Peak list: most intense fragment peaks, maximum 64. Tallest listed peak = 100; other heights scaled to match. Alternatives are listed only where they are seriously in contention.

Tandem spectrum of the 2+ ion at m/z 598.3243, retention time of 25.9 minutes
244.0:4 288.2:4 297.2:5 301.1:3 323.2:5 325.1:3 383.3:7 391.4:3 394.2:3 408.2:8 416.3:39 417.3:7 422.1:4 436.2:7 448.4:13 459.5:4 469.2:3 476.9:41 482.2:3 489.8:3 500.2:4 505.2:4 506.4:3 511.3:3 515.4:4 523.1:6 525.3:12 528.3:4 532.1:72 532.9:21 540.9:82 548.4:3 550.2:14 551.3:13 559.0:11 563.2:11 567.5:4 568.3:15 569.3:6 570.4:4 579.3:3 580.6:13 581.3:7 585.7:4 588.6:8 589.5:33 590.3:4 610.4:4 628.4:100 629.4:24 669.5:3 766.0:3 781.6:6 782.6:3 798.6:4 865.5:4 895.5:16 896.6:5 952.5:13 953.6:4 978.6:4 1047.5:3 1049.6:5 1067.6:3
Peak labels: y3 (416.3), y5 (628.4), y7 (798.6), y8 (895.5), y8²⁺ (448.4), y9 (952.5), y9²⁺ (476.9), y10²⁺ (540.9), b2 (244.0), b3 (301.1), b6 (568.3), b10 (1049.6), b10²⁺ (525.3), y5-H2O (610.4), b6-H2O (550.2), parent-H2O²⁺ (589.5), y3 13C (417.3), b6 13C (569.3), y5 13C (629.4), y8 13C (896.6), y9 13C (953.6)
Match: DQGPGIPDIRK
P(correct): 99%
Modifications: none
Formula: C51H86N16O17
Precursor mass error: -1.4 ppm
Bonds covered: 7 of 10
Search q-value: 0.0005
Protein's organism: Bacillus subtilis
Measured neutral mass: 1194.634 Da
Termini: one end was not made by the enzyme
Order taken from the database: G5-I6, P7-D8, I9-R10

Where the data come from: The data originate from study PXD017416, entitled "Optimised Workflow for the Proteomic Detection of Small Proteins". The origin of the sample is Bacillus subtilis subsp. subtilis str. 168. Sample details: strain: 168 trp+; material: cells (intracellular proteins); extract: Lys-C digest; method: LTQ Orbitrap Elite, CID. Fragmentation technique: CID. Expect fragment mass errors of up to 0.5 m/z.